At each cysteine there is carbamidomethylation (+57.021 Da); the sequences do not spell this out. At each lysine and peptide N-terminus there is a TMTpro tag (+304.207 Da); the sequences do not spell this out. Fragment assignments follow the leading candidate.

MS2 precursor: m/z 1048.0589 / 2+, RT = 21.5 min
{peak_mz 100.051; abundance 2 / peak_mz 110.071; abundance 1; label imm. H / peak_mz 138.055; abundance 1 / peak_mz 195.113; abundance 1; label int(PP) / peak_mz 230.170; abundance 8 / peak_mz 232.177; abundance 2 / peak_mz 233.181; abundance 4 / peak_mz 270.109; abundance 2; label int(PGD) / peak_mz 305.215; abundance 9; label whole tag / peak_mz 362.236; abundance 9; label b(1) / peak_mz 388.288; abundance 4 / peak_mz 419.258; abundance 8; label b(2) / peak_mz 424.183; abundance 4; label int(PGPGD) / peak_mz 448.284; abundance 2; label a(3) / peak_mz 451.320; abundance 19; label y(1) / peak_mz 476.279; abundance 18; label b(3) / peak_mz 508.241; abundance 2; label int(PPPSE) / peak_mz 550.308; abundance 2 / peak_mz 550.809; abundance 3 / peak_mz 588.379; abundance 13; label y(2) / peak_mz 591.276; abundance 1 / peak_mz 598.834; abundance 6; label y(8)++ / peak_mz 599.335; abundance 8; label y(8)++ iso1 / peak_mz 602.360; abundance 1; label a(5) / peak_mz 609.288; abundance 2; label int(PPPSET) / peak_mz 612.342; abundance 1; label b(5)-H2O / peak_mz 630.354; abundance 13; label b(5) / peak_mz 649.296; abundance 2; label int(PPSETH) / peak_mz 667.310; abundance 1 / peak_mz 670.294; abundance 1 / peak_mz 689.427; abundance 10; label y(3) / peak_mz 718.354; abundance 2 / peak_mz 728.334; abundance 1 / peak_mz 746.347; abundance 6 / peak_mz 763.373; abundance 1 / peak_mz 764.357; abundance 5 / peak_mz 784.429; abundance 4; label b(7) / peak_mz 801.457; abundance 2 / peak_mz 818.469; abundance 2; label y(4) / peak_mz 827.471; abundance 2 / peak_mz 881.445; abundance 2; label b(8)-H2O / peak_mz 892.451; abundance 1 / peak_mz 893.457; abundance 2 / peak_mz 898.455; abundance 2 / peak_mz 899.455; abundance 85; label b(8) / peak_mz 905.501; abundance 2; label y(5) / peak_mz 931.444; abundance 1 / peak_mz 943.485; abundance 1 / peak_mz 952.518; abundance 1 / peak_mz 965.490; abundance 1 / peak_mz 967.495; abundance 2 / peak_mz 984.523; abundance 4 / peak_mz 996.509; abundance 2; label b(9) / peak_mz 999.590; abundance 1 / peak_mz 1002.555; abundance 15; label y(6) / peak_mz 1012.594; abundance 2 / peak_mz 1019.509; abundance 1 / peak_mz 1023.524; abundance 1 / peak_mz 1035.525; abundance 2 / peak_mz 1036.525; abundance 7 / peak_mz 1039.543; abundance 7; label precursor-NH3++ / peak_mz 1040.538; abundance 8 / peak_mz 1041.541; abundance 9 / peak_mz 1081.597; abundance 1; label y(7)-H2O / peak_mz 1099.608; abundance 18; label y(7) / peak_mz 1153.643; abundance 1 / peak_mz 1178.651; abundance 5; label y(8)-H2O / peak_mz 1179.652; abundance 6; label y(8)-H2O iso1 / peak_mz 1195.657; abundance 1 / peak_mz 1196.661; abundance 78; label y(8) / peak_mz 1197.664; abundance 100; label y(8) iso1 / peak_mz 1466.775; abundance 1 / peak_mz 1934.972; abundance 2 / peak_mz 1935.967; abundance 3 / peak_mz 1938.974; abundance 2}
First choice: GGGPGPGDPPPSETHK (prob. 0.99)
Modifications: only the fixed ones; Molecular formula: C79[13C]14H145N21[15N]4O29; Error: +2.0 ppm; Explained intensity: 81%; Cleavages seen: 13 of 15; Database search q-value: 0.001; Source protein: Ras-related protein R-Ras (RRAS, P10301); Position in protein: 16-31; Protein's organism: Homo sapiens; Observed mass: 2094.103 Da; Residues the ladder does not order: P4-G5, P6-G7

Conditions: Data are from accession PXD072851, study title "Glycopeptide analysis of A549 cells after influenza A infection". Experimental condition: organism: Homo sapiens; influenza A virus; strain: A549; material: cells; fraction: F13. Protease used: trypsin. Dissociation method: HCD.